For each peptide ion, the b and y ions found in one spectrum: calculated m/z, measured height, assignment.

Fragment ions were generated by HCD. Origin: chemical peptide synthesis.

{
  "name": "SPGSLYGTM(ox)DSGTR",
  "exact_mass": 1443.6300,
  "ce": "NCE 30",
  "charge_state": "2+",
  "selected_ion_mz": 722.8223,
  "peak_list": [
  {"mz": 175.119, "intensity": 40, "label": "y1"},
  {"mz": 185.092, "intensity": 190, "label": "b2"},
  {"mz": 242.114, "intensity": 300, "label": "b3"},
  {"mz": 329.146, "intensity": 310, "label": "b4"},
  {"mz": 333.188, "intensity": 40, "label": "y3"},
  {"mz": 420.220, "intensity": 320, "label": "y4"},
  {"mz": 442.230, "intensity": 310, "label": "b5"},
  {"mz": 502.211, "intensity": 70, "label": "y9++"},
  {"mz": 535.247, "intensity": 80, "label": "y5"},
  {"mz": 558.753, "intensity": 20, "label": "y10++"},
  {"mz": 605.293, "intensity": 120, "label": "b6"},
  {"mz": 662.314, "intensity": 30, "label": "b7"},
  {"mz": 679.306, "intensity": 370, "label": "y13++"},
  {"mz": 682.282, "intensity": 110, "label": "y6"},
  {"mz": 783.330, "intensity": 150, "label": "y7"},
  {"mz": 840.352, "intensity": 919, "label": "y8"},
  {"mz": 1003.415, "intensity": 999, "label": "y9"},
  {"mz": 1025.424, "intensity": 30, "label": "b10"},
  {"mz": 1116.499, "intensity": 240, "label": "y10"},
  {"mz": 1203.531, "intensity": 130, "label": "y11"},
  {"mz": 1260.552, "intensity": 230, "label": "y12"}
]
}

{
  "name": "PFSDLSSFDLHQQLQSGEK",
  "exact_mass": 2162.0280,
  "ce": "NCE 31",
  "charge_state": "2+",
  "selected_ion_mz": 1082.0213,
  "peak_list": [
  {"mz": 147.113, "intensity": 115, "label": "y1"},
  {"mz": 245.128, "intensity": 384, "label": "b2"},
  {"mz": 332.160, "intensity": 269, "label": "b3"},
  {"mz": 333.177, "intensity": 269, "label": "y3"},
  {"mz": 420.209, "intensity": 615, "label": "y4"},
  {"mz": 447.187, "intensity": 999, "label": "b4"},
  {"mz": 548.267, "intensity": 307, "label": "y5"},
  {"mz": 560.271, "intensity": 307, "label": "b5"},
  {"mz": 647.304, "intensity": 154, "label": "b6"},
  {"mz": 661.352, "intensity": 269, "label": "y6"},
  {"mz": 734.336, "intensity": 77, "label": "b7"},
  {"mz": 789.410, "intensity": 307, "label": "y7"},
  {"mz": 802.389, "intensity": 77, "label": "y14++"},
  {"mz": 858.931, "intensity": 115, "label": "y15++"},
  {"mz": 881.404, "intensity": 38, "label": "b8"},
  {"mz": 916.445, "intensity": 77, "label": "y16++"},
  {"mz": 917.469, "intensity": 500, "label": "y8"},
  {"mz": 959.961, "intensity": 192, "label": "y17++"},
  {"mz": 996.431, "intensity": 230, "label": "b9"},
  {"mz": 1008.969, "intensity": 77, "label": "b18++"},
  {"mz": 1033.495, "intensity": 77, "label": "y18++"},
  {"mz": 1054.528, "intensity": 461, "label": "y9"},
  {"mz": 1109.515, "intensity": 38, "label": "b10"},
  {"mz": 1167.612, "intensity": 346, "label": "y10"},
  {"mz": 1246.574, "intensity": 154, "label": "b11"},
  {"mz": 1282.639, "intensity": 192, "label": "y11"},
  {"mz": 1374.632, "intensity": 77, "label": "b12"},
  {"mz": 1429.707, "intensity": 115, "label": "y12"},
  {"mz": 1502.691, "intensity": 77, "label": "b13"},
  {"mz": 1516.739, "intensity": 115, "label": "y13"},
  {"mz": 1603.771, "intensity": 115, "label": "y14"}
]
}

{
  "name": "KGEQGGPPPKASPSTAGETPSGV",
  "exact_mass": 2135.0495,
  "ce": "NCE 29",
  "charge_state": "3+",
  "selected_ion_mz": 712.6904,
  "peak_list": [
  {"mz": 118.086, "intensity": 60, "label": "y1"},
  {"mz": 175.108, "intensity": 150, "label": "y2"},
  {"mz": 262.140, "intensity": 90, "label": "y3"},
  {"mz": 315.166, "intensity": 20, "label": "b3"},
  {"mz": 327.664, "intensity": 20, "label": "b7++"},
  {"mz": 359.193, "intensity": 999, "label": "y4"},
  {"mz": 376.190, "intensity": 20, "label": "b8++"},
  {"mz": 443.225, "intensity": 30, "label": "b4"},
  {"mz": 460.240, "intensity": 130, "label": "y5"},
  {"mz": 500.246, "intensity": 20, "label": "b5"},
  {"mz": 557.268, "intensity": 90, "label": "b6"},
  {"mz": 567.799, "intensity": 60, "label": "b12++"},
  {"mz": 654.321, "intensity": 50, "label": "b7"},
  {"mz": 659.841, "intensity": 30, "label": "b14++"},
  {"mz": 710.365, "intensity": 70, "label": "b15++"},
  {"mz": 745.884, "intensity": 110, "label": "b16++"},
  {"mz": 751.373, "intensity": 40, "label": "b8"},
  {"mz": 774.394, "intensity": 90, "label": "b17++"},
  {"mz": 838.916, "intensity": 290, "label": "b18++"},
  {"mz": 889.439, "intensity": 719, "label": "b19++"},
  {"mz": 976.521, "intensity": 10, "label": "b10"},
  {"mz": 981.482, "intensity": 90, "label": "b21++"},
  {"mz": 1002.474, "intensity": 10, "label": "y11"},
  {"mz": 1009.993, "intensity": 70, "label": "b22++"},
  {"mz": 1047.558, "intensity": 20, "label": "b11"},
  {"mz": 1134.590, "intensity": 30, "label": "b12"}
]
}

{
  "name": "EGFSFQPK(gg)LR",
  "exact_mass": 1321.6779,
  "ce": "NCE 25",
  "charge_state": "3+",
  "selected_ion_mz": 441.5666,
  "peak_list": [
  {"mz": 175.119, "intensity": 30, "label": "y1"},
  {"mz": 187.071, "intensity": 20, "label": "b2"},
  {"mz": 265.674, "intensity": 10, "label": "y3++"},
  {"mz": 288.203, "intensity": 100, "label": "y2"},
  {"mz": 314.200, "intensity": 999, "label": "y4++"},
  {"mz": 334.140, "intensity": 20, "label": "b3"},
  {"mz": 378.230, "intensity": 30, "label": "y5++"},
  {"mz": 421.172, "intensity": 40, "label": "b4"},
  {"mz": 451.764, "intensity": 40, "label": "y6++"},
  {"mz": 495.280, "intensity": 60, "label": "y7++"},
  {"mz": 530.341, "intensity": 50, "label": "y3"},
  {"mz": 568.240, "intensity": 30, "label": "b5"},
  {"mz": 568.814, "intensity": 20, "label": "y8++"},
  {"mz": 627.394, "intensity": 789, "label": "y4"},
  {"mz": 755.452, "intensity": 40, "label": "y5"}
]
}